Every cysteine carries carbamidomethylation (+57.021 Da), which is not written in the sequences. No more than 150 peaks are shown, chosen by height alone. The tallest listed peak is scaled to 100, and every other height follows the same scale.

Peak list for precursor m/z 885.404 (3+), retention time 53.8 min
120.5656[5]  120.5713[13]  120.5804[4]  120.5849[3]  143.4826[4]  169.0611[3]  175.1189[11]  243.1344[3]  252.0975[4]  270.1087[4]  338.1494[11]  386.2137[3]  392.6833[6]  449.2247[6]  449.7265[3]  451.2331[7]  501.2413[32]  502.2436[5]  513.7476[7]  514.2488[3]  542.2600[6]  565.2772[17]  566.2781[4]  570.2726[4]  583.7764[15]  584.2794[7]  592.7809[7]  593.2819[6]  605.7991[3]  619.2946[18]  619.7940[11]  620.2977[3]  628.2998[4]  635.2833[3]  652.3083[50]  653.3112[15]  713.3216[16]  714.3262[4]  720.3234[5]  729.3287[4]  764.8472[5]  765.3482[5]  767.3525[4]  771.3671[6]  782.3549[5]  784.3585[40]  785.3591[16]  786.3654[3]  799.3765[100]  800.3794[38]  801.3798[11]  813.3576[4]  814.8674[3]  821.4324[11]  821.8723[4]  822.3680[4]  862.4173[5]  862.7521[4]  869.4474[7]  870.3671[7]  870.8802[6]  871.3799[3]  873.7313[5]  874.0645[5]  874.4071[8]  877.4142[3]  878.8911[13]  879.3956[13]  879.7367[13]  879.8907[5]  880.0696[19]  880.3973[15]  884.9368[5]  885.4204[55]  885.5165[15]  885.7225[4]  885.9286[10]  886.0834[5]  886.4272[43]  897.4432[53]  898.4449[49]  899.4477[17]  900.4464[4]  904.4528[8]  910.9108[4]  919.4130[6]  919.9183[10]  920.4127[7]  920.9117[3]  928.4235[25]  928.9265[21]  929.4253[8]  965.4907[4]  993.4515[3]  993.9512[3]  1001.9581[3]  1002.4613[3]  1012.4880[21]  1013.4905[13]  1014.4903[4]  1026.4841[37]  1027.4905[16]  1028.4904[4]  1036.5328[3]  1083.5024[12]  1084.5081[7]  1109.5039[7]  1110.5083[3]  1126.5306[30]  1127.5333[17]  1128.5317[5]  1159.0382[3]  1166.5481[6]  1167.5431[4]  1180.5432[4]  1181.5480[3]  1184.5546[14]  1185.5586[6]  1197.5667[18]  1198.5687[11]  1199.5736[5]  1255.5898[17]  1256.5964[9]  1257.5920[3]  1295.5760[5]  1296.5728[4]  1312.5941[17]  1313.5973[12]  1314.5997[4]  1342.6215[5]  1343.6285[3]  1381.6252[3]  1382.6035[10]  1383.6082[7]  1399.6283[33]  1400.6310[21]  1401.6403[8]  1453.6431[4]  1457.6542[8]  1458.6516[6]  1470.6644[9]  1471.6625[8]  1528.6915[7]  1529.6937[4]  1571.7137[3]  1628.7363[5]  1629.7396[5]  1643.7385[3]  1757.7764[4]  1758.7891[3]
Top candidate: RTQDPDAIEGTASDANNVFSNLM[+31.9898]R - high
Modified residues: dioxidation on M23; Cleavages seen: 20 of 23; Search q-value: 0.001; Protein's organism: Caenorhabditis elegans; Order not shown by the fragments: R1-Q3, P5-D6
Peak annotations:
ion	m/z
y1+ +R	175.1189
y2+ +M[+31.9898]	338.1494
y3+ +L	451.2331
y4+ +N	565.2772
y5+ +S	652.3083
y6+ +F	799.3765
y8+ +NV	1012.4880
y9+ +N	1126.5306
y10+ +A	1197.5667
y11+ +D	1312.5941
y12+ +S	1399.6283
y13+ +A	1470.6644
y14+ +T	1571.7137
y15+ +G	1628.7363
y15++	814.8674
y16+ +E	1757.7764
b3+ +RTQ	386.2137
b4+ +D	501.2413
b6+ +PD	713.3216
b7+ +A	784.3585
b7++	392.6833
b8+ +I	897.4432
b8++	449.2247
b9+ +E	1026.4841
b9++	513.7476
b10+ +G	1083.5024
b10++	542.2600
b11+ +T	1184.5546
b11++	592.7809
b12+ +A	1255.5898
b12++	628.2998
b13+ +S	1342.6215
b14+ +D	1457.6542
b14++	729.3287
b15+ +A	1528.6915
b15++	764.8472
b16++ +N	821.8723
b17++ +N	878.8911
b18++ +V	928.4235
b19++ +F	1001.9581
b22++ +SNL	1159.0382
y5-NH3+	635.2833
y6-NH3+	782.3549
y9-NH3+	1109.5039
y10-NH3+	1180.5432
y11-NH3+	1295.5760
y12-H2O+	1381.6252
y12-NH3+	1382.6035
y13-NH3+	1453.6431
y16-NH3++	870.8802
b11-H2O+	1166.5481
b11-H2O++	583.7764
b12-H2O++	619.2946
b14-H2O++	720.3234
b16-NH3++	813.3576
b18-H2O++	919.4130
b18-NH3++	919.9183
b19-NH3++	993.4515
a8+	869.4474
internal IE	243.1344
b8++ isotope	449.7265
b4+ isotope	502.2436
b9++ isotope	514.2488
y4+ isotope	566.2781
b11-H2O++ isotope	584.2794
b11++ isotope	593.2819
b12-H2O++ isotope	619.7940
b12-H2O++ 2nd isotope	620.2977
y5+ isotope	653.3112
b6+ isotope	714.3262
b15++ isotope	765.3482
b7+ isotope	785.3591
b7+ 2nd isotope	786.3654
y6+ isotope	800.3794
y6+ 2nd isotope	801.3798
b16++ isotope	822.3680
y16-NH3++ isotope	871.3799
b17++ isotope	879.3956
b17++ 2nd isotope	879.8907
b8+ isotope	898.4449
b8+ 2nd isotope	899.4477
b8+ 3rd isotope	900.4464
b18-NH3++ isotope	920.4127
b18-NH3++ 2nd isotope	920.9117
b18++ isotope	928.9265
b18++ 2nd isotope	929.4253
b19-NH3++ isotope	993.9512
b19++ isotope	1002.4613
y8+ isotope	1013.4905
y8+ 2nd isotope	1014.4903
b9+ isotope	1027.4905
b9+ 2nd isotope	1028.4904
b10+ isotope	1084.5081
y9-NH3+ isotope	1110.5083
y9+ isotope	1127.5333
y9+ 2nd isotope	1128.5317
b11-H2O+ isotope	1167.5431
y10-NH3+ isotope	1181.5480
b11+ isotope	1185.5586
y10+ isotope	1198.5687
y10+ 2nd isotope	1199.5736
b12+ isotope	1256.5964
b12+ 2nd isotope	1257.5920
y11-NH3+ isotope	1296.5728
y11+ isotope	1313.5973
y11+ 2nd isotope	1314.5997
b13+ isotope	1343.6285
y12-NH3+ isotope	1383.6082
y12+ isotope	1400.6310
y12+ 2nd isotope	1401.6403
b14+ isotope	1458.6516
y13+ isotope	1471.6625
b15+ isotope	1529.6937
y15+ isotope	1629.7396
y16+ isotope	1758.7891

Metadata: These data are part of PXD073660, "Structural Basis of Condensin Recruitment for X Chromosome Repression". The biological material was derived from Caenorhabditis elegans. Sample conditions: treatment: BS3 cross-linking; dose: 0.5 mM BS3; extract: in-gel trypsin digest of cross-linked bands. Digested with trypsin. Data were collected on Orbitrap Ascend.